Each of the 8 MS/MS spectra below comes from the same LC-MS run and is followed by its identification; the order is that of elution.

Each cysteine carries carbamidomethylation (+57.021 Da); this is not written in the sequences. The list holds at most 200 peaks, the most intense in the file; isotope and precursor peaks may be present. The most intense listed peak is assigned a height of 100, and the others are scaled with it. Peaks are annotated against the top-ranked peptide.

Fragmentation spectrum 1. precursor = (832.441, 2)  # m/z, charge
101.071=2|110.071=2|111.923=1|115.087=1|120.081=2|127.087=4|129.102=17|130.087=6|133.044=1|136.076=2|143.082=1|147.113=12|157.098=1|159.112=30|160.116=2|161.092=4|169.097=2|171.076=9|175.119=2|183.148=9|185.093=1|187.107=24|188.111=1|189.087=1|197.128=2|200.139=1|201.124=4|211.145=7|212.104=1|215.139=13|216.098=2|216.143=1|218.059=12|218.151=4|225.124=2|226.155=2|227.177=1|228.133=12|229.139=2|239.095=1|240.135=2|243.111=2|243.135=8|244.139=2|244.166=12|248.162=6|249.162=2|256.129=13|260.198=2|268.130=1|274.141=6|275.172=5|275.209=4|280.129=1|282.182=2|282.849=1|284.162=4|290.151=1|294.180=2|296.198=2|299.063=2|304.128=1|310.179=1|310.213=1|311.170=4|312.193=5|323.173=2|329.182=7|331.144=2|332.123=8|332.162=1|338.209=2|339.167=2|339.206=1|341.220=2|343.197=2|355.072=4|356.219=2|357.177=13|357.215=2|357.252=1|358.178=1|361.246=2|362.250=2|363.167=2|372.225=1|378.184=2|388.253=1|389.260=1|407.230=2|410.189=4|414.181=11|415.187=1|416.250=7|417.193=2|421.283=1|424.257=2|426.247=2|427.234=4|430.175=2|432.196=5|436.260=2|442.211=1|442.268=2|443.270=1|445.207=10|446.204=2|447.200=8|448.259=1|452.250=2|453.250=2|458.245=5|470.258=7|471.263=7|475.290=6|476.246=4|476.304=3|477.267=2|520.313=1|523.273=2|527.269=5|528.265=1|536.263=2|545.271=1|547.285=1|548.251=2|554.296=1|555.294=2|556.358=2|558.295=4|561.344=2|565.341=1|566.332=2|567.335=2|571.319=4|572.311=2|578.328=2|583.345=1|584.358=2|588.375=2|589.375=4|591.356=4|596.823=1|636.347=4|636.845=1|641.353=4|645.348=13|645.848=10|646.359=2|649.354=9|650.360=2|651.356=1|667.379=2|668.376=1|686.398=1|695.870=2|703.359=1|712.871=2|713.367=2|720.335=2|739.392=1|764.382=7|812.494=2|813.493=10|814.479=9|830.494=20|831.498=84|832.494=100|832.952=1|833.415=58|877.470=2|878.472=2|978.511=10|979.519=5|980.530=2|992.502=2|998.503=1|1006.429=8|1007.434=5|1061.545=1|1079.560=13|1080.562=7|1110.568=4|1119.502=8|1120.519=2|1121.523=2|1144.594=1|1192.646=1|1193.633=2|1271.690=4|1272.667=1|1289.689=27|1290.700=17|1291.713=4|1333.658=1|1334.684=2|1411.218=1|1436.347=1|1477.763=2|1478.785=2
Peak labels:
147.113 y1 +K
275.209 y2 +K
477.267 y4 +SD
649.354 y6 +AT
764.382 y7 +D
877.470 y8 +L
978.511 y9 +T
1079.560 y10 +T
1192.646 y11 +L
596.823 y11²⁺
1289.689 y12 +P
645.348 y12²⁺
695.870 y13²⁺ +T
1477.763 y14 +S
739.392 y14²⁺
187.107 b2 +SV
274.141 b3 +S
129.102 y1-H2O
130.087 y1-NH3
372.225 y3-H2O
1061.545 y10-H2O
1271.690 y12-H2O
1272.667 y12-NH3
636.347 y12-H2O²⁺
169.097 b2-H2O
256.129 b3-H2O
357.177 b4-H2O
159.112 a2
294.180 int(TPL-H2O)
312.193 int(TPL)
641.353 int(PLTTLD)
160.116 a2 iso1
188.111 b2 iso1
358.178 b4-H2O iso1
636.845 y12-H2O²⁺ iso1
645.848 y12²⁺ iso1
650.360 y6 iso1
878.472 y8 iso1
979.519 y9 iso1
980.530 y9 iso2
1080.562 y10 iso1
1290.700 y12 iso1
1291.713 y12 iso2
Proposed peptide: SVSTPLTTLDATSDKK
Confidence: 0.99
Modifications: none | Neutral mass: 1662.867 Da

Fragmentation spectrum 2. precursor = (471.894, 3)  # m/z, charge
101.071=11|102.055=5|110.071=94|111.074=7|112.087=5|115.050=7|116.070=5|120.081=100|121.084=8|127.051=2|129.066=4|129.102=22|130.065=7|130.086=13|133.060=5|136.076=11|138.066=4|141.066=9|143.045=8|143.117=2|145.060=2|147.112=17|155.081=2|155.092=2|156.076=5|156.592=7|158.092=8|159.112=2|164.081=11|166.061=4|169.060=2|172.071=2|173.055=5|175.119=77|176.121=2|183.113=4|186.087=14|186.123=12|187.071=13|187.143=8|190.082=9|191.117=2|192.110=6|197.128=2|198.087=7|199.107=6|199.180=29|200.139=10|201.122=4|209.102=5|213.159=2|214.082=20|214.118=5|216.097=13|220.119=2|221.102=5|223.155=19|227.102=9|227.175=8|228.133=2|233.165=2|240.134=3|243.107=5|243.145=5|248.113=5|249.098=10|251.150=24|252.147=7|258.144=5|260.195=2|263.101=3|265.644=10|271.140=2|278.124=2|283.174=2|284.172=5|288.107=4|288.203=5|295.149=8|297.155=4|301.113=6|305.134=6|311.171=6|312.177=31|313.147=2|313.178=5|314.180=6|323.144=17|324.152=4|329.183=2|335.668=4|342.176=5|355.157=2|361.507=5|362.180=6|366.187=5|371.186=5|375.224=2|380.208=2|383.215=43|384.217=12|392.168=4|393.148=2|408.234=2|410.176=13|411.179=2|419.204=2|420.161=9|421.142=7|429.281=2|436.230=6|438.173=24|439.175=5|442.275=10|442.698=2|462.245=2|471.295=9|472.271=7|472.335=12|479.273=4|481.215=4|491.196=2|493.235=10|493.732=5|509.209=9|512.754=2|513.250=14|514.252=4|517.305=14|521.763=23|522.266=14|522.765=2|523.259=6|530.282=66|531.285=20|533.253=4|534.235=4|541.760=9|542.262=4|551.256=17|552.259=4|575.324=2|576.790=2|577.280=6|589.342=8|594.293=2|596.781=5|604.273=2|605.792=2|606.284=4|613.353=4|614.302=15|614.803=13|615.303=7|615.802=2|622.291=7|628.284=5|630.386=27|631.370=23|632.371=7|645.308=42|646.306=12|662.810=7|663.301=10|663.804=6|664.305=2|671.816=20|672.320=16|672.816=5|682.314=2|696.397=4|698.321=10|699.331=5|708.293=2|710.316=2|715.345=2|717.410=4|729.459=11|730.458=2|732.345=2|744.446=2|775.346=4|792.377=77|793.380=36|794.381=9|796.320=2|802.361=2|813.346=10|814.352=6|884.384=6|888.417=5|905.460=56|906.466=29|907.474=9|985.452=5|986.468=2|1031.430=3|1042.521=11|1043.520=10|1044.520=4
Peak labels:
175.119 y1 +R
312.177 y2 +H
156.592 y2²⁺
383.215 y3 +A
192.110 y3²⁺
530.282 y4 +F
265.644 y4²⁺
645.308 y5 +D
792.377 y6 +F
905.460 y7 +L
1042.521 y8 +H
521.763 y8²⁺
614.302 y10²⁺ +GQ
671.816 y11²⁺ +N[+0.9840]
187.071 b2 +AN[+0.9840]
509.209 b5 +GQH
622.291 b6 +L
884.384 b8 +FD
442.698 b8²⁺
158.092 y1-NH3
295.149 y2-NH3
366.187 y3-NH3
513.250 y4-NH3
628.284 y5-NH3
775.346 y6-NH3
512.754 y8-H2O²⁺
576.790 y9-H2O²⁺
577.280 y9-NH3²⁺
605.792 y10-NH3²⁺
662.810 y11-H2O²⁺
663.301 y11-NH3²⁺
169.060 b2-H2O
491.196 b5-H2O
216.097 a3
481.215 a5
145.060 int(N[+0.9840]G-CO)
173.055 int(N[+0.9840]G)
186.087 int(GQ)
209.102 int(AH)
223.155 int(HL-CO)
251.150 int(HL)
263.101 int(FD)
301.113 int(N[+0.9840]GQ)
323.144 int(GQH)
436.230 int(GQHL)
438.173 int(N[+0.9840]GQH)
101.071 immonium Q
110.071 immonium H
112.087 immonium R-NH3
120.081 immonium F
111.074 immonium H iso1
121.084 immonium F iso1
176.121 y1 iso1
313.178 y2 iso1
384.217 y3 iso1
439.175 int(N[+0.9840]GQH) iso1
514.252 y4-NH3 iso1
522.266 y8²⁺ iso1
522.765 y8²⁺ iso2
531.285 y4 iso1
614.803 y10²⁺ iso1
615.303 y10²⁺ iso2
615.802 y10²⁺ iso3
646.306 y5 iso1
663.804 y11-NH3²⁺ iso1
664.305 y11-NH3²⁺ iso2
672.320 y11²⁺ iso1
672.816 y11²⁺ iso2
793.380 y6 iso1
794.381 y6 iso2
906.466 y7 iso1
907.474 y7 iso2
1043.520 y8 iso1
1044.520 y8 iso2
Proposed peptide: AN[+0.9840]GQHLFDFAHR
Confidence: 0.99
Modifications: deamidation on N2 | Neutral mass: 1412.660 Da

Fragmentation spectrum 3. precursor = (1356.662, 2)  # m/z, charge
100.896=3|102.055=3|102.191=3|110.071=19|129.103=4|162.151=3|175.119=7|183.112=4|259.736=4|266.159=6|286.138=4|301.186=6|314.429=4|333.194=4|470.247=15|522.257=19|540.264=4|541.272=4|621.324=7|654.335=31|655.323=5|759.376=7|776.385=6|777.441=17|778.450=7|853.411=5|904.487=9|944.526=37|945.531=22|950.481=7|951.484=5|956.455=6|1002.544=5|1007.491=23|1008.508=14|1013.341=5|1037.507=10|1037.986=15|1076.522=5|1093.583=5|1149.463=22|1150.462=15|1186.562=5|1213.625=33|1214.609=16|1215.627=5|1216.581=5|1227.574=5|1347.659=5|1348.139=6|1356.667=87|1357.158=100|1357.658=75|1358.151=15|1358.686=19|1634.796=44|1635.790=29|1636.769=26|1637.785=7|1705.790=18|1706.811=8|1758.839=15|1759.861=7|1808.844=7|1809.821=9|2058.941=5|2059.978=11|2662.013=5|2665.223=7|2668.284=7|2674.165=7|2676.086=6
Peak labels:
333.194 y2 +WK
470.247 y3 +H
654.335 y5 +PS
950.481 y8 +PAQ
1007.491 y9 +G
1636.769 y14
1808.844 y16 +GD
1037.507 y18²⁺ +HK
540.264 b5
776.385 b7 +VH
904.487 b8 +K
1076.522 b10 +GD
1705.790 b15
853.411 b15²⁺
129.103 y1-H2O
522.257 b5-H2O
621.324 b6-H2O
759.376 b7-NH3
183.112 a2
1347.659 p-H2O²⁺
1348.139 p-NH3²⁺
102.055 immonium E
110.071 immonium H
951.484 y8 iso1
1637.785 y14 iso1
Proposed peptide: [-17.0265]-QVEVTVHKGDECQLVGPAQPSHWK
Confidence: 0.90
Modifications: cyclisation to pyroglutamate on the N-terminus | Neutral mass: 2711.309 Da

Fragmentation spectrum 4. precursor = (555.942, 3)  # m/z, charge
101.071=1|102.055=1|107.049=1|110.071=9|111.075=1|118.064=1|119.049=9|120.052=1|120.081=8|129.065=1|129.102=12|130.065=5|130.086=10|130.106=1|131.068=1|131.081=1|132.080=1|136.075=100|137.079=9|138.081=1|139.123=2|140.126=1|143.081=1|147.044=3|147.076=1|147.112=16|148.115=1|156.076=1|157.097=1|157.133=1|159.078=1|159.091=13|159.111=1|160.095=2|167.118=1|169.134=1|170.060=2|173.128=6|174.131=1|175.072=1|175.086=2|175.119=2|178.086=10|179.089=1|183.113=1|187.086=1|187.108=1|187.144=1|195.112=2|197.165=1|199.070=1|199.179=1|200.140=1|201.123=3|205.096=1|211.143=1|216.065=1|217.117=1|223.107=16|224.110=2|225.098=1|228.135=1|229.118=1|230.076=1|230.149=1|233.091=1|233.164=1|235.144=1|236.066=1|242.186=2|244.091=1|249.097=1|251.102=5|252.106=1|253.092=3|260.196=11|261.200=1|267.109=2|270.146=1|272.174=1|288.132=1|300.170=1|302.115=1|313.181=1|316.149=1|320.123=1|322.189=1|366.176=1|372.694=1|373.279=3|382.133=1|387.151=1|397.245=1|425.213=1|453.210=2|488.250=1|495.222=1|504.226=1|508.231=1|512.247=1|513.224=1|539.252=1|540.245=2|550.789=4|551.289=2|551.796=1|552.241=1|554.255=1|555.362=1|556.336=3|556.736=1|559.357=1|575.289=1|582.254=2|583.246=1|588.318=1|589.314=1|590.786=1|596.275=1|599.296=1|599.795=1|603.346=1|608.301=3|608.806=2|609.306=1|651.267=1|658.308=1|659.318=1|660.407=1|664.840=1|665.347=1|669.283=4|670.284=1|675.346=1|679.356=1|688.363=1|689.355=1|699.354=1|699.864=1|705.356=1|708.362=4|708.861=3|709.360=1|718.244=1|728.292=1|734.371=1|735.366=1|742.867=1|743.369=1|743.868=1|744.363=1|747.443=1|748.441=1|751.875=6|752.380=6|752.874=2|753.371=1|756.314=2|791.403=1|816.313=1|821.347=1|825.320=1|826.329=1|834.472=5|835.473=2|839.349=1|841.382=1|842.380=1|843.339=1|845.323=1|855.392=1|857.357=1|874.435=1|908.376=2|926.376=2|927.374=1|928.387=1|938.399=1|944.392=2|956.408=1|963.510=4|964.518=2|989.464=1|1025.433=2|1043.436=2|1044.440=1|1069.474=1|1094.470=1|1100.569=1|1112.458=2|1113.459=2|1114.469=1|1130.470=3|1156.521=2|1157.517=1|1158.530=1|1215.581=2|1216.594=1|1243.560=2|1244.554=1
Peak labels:
147.112 y1 +K
260.196 y2 +I
373.279 y3 +I
187.144 y3²⁺
559.357 y4 +W
660.407 y5 +T
747.443 y6 +S
834.472 y7 +S
963.510 y8 +E
1100.569 y9 +H
550.789 y9²⁺
608.301 y10²⁺ +D
664.840 y11²⁺ +I
708.362 y12²⁺ +S
751.875 y13²⁺ +S
251.102 b2 +YS
129.102 y1-H2O
130.086 y1-NH3
242.186 y2-H2O
322.189 y5-NH3²⁺
599.296 y10-H2O²⁺
699.354 y12-H2O²⁺
742.867 y13-H2O²⁺
743.369 y13-NH3²⁺
233.091 b2-H2O
320.123 b3-H2O
223.107 a2
147.076 int(SS-CO)
173.128 int(SI-CO)
175.072 int(SS)
183.113 int(SI-H2O)
201.123 int(SI)
225.098 int(DH-CO)
229.118 int(ID)
249.097 int(HE-H2O)
253.092 int(DH)
267.109 int(HE)
272.174 int(WI-CO)
288.132 int(TW)
300.170 int(WI)
316.149 int(SID)
366.176 int(IDH)
382.133 int(DHE)
453.210 int(SIDH)
488.250 int(STWI)
495.222 int(IDHE)
102.055 immonium E
110.071 immonium H
136.075 immonium Y
159.091 immonium W
111.075 immonium H iso1
130.106 y1-H2O iso1
137.079 immonium Y iso1
138.081 immonium Y iso2
148.115 y1 iso1
160.095 immonium W iso1
174.131 int(SI-CO) iso1
224.110 a2 iso1
252.106 b2 iso1
261.200 y2 iso1
551.289 y9²⁺ iso1
551.796 y9²⁺ iso2
599.795 y10-H2O²⁺ iso1
608.806 y10²⁺ iso1
609.306 y10²⁺ iso2
665.347 y11²⁺ iso1
708.861 y12²⁺ iso1
709.360 y12²⁺ iso2
743.868 y13-NH3²⁺ iso1
744.363 y13-NH3²⁺ iso2
748.441 y6 iso1
752.380 y13²⁺ iso1
835.473 y7 iso1
964.518 y8 iso1
Proposed peptide: YSSIDHESSTWIIK
Confidence: 0.99
Modifications: none | Neutral mass: 1664.804 Da

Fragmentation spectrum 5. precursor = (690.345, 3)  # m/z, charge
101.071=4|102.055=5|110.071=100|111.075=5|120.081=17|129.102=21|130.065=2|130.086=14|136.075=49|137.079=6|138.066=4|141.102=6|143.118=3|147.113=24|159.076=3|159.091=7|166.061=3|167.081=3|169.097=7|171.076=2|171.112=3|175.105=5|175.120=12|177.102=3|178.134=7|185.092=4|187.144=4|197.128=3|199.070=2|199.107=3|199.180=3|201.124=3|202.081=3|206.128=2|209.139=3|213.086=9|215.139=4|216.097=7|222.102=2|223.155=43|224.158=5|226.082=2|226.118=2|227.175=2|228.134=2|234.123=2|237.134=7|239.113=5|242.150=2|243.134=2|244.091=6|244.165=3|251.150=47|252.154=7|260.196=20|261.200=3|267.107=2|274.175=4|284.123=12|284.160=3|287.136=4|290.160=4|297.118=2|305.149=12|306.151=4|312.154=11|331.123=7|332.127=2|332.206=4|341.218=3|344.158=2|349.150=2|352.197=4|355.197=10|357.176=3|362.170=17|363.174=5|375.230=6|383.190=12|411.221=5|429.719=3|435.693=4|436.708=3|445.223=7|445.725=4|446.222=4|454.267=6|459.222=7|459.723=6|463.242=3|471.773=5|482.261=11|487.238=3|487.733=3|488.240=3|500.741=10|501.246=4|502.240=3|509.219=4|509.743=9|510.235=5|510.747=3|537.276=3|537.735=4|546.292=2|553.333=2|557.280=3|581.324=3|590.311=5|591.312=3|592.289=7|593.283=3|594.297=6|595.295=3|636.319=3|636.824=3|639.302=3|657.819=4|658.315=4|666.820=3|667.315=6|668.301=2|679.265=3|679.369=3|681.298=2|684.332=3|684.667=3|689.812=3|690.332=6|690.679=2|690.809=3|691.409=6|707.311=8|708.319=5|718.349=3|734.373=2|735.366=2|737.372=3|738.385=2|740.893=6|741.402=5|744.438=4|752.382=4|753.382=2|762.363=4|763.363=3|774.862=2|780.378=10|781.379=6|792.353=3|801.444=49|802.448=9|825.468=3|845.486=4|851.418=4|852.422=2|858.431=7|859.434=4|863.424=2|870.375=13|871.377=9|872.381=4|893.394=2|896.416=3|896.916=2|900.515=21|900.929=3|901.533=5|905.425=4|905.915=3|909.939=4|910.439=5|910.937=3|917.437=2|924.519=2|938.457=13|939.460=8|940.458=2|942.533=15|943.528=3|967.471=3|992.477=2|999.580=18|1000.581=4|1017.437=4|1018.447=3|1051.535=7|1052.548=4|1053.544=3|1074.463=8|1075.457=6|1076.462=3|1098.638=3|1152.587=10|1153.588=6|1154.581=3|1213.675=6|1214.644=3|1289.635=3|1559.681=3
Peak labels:
147.113 y1 +K
260.196 y2 +I
590.311 y5 +SQD
737.372 y6 +F
851.418 y7 +N
938.457 y8 +S
1051.535 y9 +I
1152.587 y10 +T
1289.635 y11 +H
909.939 y16²⁺
251.150 b2 +HL
352.197 b3 +T
537.276 b5 +NA
594.297 b6 +G
780.378 b7 +W
917.437 b8 +H
459.222 b8²⁺
509.743 b9²⁺ +T
666.820 b12²⁺ +ISN
905.425 b16²⁺
129.102 y1-H2O
130.086 y1-NH3
636.319 y11-H2O²⁺
900.929 y16-H2O²⁺
762.363 b7-H2O
500.741 b9-H2O²⁺
557.280 b10-H2O²⁺
657.819 b12-H2O²⁺
774.862 b14-H2O²⁺
896.416 b16-H2O²⁺
223.155 a2
752.382 a7
684.332 p-H2O³⁺
187.144 int(LT-CO)
197.128 int(LT-H2O)
201.124 int(IS)
202.081 int(SN)
215.139 int(LT)
216.097 int(TN)
239.113 int(HT)
244.091 int(QD)
287.136 int(TNA)
331.123 int(SQD)
344.158 int(TNAG)
349.150 int(SNF)
357.176 int(QDI)
101.071 immonium Q
110.071 immonium H
120.081 immonium F
159.091 immonium W
111.075 immonium H iso1
224.158 a2 iso1
252.154 b2 iso1
261.200 y2 iso1
332.127 int(SQD) iso1
459.723 b8²⁺ iso1
501.246 b9-H2O²⁺ iso1
591.312 y5 iso1
595.295 b6 iso1
636.824 y11-H2O²⁺ iso1
684.667 p-H2O³⁺ iso1
753.382 a7 iso1
763.363 b7-H2O iso1
781.379 b7 iso1
852.422 y7 iso1
896.916 b16-H2O²⁺ iso1
910.439 y16²⁺ iso1
910.937 y16²⁺ iso2
939.460 y8 iso1
940.458 y8 iso2
1153.588 y10 iso1
Proposed peptide: HLTNAGWHTISNFSQDIK
Confidence: 0.99
Modifications: none | Neutral mass: 2068.013 Da

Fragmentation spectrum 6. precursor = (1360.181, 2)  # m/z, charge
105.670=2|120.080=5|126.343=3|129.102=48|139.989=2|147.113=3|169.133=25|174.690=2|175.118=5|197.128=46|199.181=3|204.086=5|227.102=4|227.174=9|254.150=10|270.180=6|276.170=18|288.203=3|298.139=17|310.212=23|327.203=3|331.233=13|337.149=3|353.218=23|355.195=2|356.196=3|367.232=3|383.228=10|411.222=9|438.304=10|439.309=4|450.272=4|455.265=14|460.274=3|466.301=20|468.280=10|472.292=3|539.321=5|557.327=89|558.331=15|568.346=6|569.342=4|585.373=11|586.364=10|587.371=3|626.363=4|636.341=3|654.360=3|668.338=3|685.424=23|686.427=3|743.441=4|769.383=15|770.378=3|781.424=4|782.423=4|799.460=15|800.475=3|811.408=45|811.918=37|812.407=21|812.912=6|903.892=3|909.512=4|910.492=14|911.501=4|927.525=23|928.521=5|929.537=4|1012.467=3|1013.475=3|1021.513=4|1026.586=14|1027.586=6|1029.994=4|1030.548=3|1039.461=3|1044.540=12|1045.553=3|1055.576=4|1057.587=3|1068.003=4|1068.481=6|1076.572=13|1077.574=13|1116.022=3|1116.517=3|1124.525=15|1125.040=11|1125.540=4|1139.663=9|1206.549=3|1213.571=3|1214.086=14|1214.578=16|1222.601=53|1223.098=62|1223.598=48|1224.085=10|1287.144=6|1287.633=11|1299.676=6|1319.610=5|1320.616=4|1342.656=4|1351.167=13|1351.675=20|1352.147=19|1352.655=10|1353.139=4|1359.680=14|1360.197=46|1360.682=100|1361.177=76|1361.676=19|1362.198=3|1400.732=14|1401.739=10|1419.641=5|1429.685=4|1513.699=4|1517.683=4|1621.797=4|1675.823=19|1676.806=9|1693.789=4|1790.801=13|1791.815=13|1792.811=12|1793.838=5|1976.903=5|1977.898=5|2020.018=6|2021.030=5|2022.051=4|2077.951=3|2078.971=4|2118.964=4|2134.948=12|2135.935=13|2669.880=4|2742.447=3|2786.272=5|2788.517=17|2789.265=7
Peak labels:
147.113 y1 +K
331.233 y3 +AI
460.274 y4 +E
557.327 y5 +P
685.424 y6 +K
799.460 y7 +N
927.525 y8 +Q
1026.586 y9 +V
1139.663 y10 +L
1400.732 y12 +TC
1675.823 y14 +CD
1790.801 y15 +D
1976.903 y16 +W
2077.951 y17 +T
2134.948 y18 +G
1068.003 y18²⁺
1124.525 y19²⁺ +I
1222.601 y21²⁺ +PV
276.170 b2 +FK
472.292 b4 +PV
585.373 b5 +I
743.441 b7 +GT
929.537 b8 +W
1044.540 b9 +D
1319.610 b11 +CD
1693.789 b14 +TCL
1287.144 b22²⁺
129.102 y1-H2O
539.321 y5-H2O
782.423 y7-NH3
909.512 y8-H2O
910.492 y8-NH3
1116.022 y19-NH3²⁺
1213.571 y21-H2O²⁺
1214.086 y21-NH3²⁺
356.196 b3-NH3
455.265 b4-NH3
568.346 b5-NH3
1351.167 p-H2O²⁺
169.133 int(PV-CO)
197.128 int(PV)
227.102 int(PE)
270.180 int(VIG)
298.139 int(PEA)
310.212 int(PVI)
355.195 int(KPE)
367.232 int(PVIG)
411.222 int(PEAI)
438.304 int(KPVI)
468.280 int(PVIGT)
654.360 int(PVIGTW)
120.080 immonium F
439.309 int(KPVI) iso1
558.331 y5 iso1
686.427 y6 iso1
911.501 y8-NH3 iso1
928.521 y8 iso1
1027.586 y9 iso1
1045.553 b9 iso1
1116.517 y19-NH3²⁺ iso1
1214.578 y21-NH3²⁺ iso1
1223.098 y21²⁺ iso1
1223.598 y21²⁺ iso2
1320.616 b11 iso1
1351.675 p-H2O²⁺ iso1
1401.739 y12 iso1
1791.815 y15 iso1
1792.811 y15 iso2
1977.898 y16 iso1
2078.971 y17 iso1
2135.935 y18 iso1
Proposed peptide: FKPVIGTWDCDTCLVQNKPEAIK
Confidence: 0.99
Modifications: only the fixed ones | Neutral mass: 2718.347 Da

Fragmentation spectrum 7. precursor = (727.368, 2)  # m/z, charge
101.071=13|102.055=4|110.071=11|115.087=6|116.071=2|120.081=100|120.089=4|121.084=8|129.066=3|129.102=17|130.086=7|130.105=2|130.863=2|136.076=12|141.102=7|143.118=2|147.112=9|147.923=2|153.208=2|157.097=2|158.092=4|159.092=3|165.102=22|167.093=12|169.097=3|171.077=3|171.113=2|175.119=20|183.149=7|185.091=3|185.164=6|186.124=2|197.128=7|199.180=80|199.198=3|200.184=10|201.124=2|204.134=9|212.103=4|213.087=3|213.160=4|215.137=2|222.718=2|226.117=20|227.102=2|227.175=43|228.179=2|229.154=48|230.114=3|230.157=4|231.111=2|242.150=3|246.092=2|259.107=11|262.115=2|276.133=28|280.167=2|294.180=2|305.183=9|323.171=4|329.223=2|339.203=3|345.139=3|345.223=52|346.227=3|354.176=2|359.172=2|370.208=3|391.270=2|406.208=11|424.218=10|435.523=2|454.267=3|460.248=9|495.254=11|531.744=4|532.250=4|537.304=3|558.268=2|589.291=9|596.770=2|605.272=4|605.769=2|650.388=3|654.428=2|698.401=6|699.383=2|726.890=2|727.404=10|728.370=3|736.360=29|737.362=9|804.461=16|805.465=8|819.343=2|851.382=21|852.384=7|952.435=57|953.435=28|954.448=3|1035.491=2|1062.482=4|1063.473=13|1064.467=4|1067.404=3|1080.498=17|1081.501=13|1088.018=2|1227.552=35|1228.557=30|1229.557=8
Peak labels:
175.119 y1 +R
345.223 y3 +GI
460.248 y4 +D
589.291 y5 +E
736.360 y6 +F
851.382 y7 +D
952.435 y8 +T
1080.498 y9 +Q
1227.552 y10 +F
227.175 b2 +LI
158.092 y1-NH3
1062.482 y9-H2O
1063.473 y9-NH3
531.744 y9-H2O²⁺
605.272 y10-H2O²⁺
199.180 a2
143.118 int(GI-CO)
171.113 int(GI)
212.103 int(QT-H2O)
230.114 int(QT)
276.133 int(FQ)
345.139 int(QTD)
101.071 immonium Q
102.055 immonium E
120.081 immonium F
121.084 immonium F iso1
200.184 a2 iso1
228.179 b2 iso1
346.227 y3 iso1
532.250 y9-H2O²⁺ iso1
605.769 y10-H2O²⁺ iso1
737.362 y6 iso1
852.384 y7 iso1
953.435 y8 iso1
1081.501 y9 iso1
1228.557 y10 iso1
1229.557 y10 iso2
Proposed peptide: LIFQTDFEDGIR
Confidence: 0.99
Modifications: none | Neutral mass: 1452.721 Da

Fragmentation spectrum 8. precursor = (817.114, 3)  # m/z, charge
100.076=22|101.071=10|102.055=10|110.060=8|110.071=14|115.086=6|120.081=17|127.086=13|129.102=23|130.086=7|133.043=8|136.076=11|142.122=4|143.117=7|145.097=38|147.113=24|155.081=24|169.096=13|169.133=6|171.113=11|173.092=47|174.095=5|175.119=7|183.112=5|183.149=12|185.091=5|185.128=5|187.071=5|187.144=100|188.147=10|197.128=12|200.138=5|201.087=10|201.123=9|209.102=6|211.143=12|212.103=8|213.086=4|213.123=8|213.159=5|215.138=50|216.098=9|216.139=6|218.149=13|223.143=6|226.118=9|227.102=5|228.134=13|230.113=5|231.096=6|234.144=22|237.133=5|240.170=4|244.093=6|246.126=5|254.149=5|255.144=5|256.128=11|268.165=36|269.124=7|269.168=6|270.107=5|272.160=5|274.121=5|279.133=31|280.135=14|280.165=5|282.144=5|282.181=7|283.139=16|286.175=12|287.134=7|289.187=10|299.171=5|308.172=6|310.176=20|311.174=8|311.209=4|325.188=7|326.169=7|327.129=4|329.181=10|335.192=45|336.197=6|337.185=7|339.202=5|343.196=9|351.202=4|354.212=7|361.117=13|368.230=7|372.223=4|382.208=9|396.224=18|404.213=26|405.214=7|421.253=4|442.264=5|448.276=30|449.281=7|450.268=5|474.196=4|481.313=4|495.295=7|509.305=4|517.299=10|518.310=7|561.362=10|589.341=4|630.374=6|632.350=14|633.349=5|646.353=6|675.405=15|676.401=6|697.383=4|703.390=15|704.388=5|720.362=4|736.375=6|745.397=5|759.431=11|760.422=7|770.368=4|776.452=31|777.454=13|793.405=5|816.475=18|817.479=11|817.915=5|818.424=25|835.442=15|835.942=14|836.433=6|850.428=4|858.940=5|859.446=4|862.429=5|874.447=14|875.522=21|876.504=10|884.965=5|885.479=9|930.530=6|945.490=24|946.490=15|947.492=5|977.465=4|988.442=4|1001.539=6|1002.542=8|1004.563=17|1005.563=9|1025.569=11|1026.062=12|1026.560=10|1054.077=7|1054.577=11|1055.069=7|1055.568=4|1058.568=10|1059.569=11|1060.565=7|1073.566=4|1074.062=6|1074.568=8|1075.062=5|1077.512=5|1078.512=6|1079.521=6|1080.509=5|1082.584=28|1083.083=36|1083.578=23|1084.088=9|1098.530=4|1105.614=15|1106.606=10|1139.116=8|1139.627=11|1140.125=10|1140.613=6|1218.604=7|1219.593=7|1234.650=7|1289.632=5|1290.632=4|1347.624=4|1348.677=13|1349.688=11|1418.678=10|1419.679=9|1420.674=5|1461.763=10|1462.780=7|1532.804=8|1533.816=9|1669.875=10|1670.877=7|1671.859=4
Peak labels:
147.113 y1 +K
234.144 y2 +S
335.192 y3 +T
448.276 y4 +I
561.362 y5 +I
675.405 y6 +N
776.452 y7 +T
875.522 y8 +V
1004.563 y9 +E
1105.614 y10 +T
1234.650 y11 +E
1348.677 y12 +N
1461.763 y13 +L
1532.804 y14 +A
1669.875 y15 +H
835.442 y15²⁺
884.965 y16²⁺ +V
1025.569 y19²⁺ +PAI
1054.077 y20²⁺ +G
1082.584 y21²⁺ +G
1139.116 y22²⁺ +L
173.092 b2 +AT
286.175 b3 +L
343.196 b4 +G
1001.539 b20²⁺
129.102 y1-H2O
130.086 y1-NH3
759.431 y7-NH3
1073.566 y21-H2O²⁺
155.081 b2-H2O
268.165 b3-H2O
325.188 b4-H2O
382.208 b5-H2O
145.097 a2
212.103 int(GGP)
226.118 int(GPA)
228.134 int(LGG)
254.149 int(TLG-H2O)
272.160 int(TLG)
282.181 int(PAI)
283.139 int(GGPA)
299.171 int(ALN)
308.172 int(VHA)
329.181 int(TNI)
339.202 int(GPAI)
421.253 int(AIVH)
442.264 int(TNII)
518.310 int(PAIVH)
589.341 int(PAIVHA)
102.055 immonium E
110.071 immonium H
174.095 b2 iso1
269.168 b3-H2O iso1
336.197 y3 iso1
449.281 y4 iso1
777.454 y7 iso1
835.942 y15²⁺ iso1
1005.563 y9 iso1
1054.577 y20²⁺ iso1
1055.069 y20²⁺ iso2
1055.568 y20²⁺ iso3
1074.062 y21-H2O²⁺ iso1
1074.568 y21-H2O²⁺ iso2
1075.062 y21-H2O²⁺ iso3
1083.083 y21²⁺ iso1
1083.578 y21²⁺ iso2
1084.088 y21²⁺ iso3
1139.627 y22²⁺ iso1
1140.125 y22²⁺ iso2
1349.688 y12 iso1
1533.816 y14 iso1
1670.877 y15 iso1
Proposed peptide: ATLGGPAIVHALNETEVTNIITSK
Confidence: 0.99
Modifications: none | Neutral mass: 2448.320 Da

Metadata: The specimen is from Homo sapiens. Sample conditions: run type: fraction series; strain: HCCLM3; material: cells; health: hepatocellular carcinoma; method: Q Exactive, data-dependent LC-MS/MS. Fragmentation method: HCD.